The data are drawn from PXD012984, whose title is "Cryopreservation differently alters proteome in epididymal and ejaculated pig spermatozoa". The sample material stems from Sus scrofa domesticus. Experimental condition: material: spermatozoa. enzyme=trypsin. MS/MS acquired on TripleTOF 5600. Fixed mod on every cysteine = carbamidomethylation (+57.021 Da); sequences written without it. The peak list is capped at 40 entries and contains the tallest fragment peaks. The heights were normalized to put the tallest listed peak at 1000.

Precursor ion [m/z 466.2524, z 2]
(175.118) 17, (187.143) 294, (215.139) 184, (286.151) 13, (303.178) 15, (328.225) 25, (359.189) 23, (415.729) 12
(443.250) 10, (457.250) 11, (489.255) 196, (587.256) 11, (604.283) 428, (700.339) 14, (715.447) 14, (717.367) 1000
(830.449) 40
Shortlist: {"TLIDWQR": "99%"}
PTMs: none
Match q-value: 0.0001
Organism: Sus scrofa
Observed mass: 930.490 Da
Residues the ladder does not order: none
Fragment matches: 175.118 (y1) | 187.143 (a2) | 215.139 (b2) | 286.151 (y2-NH3) | 303.178 (y2) | 328.225 (b3) | 359.189 (y5^2) | 415.729 (y6^2) | 443.250 (b4) | 457.250 (parent-H2O^2) | 489.255 (y3) | 587.256 (y4-NH3) | 604.283 (y4) | 700.339 (y5-NH3) | 717.367 (y5) | 830.449 (y6)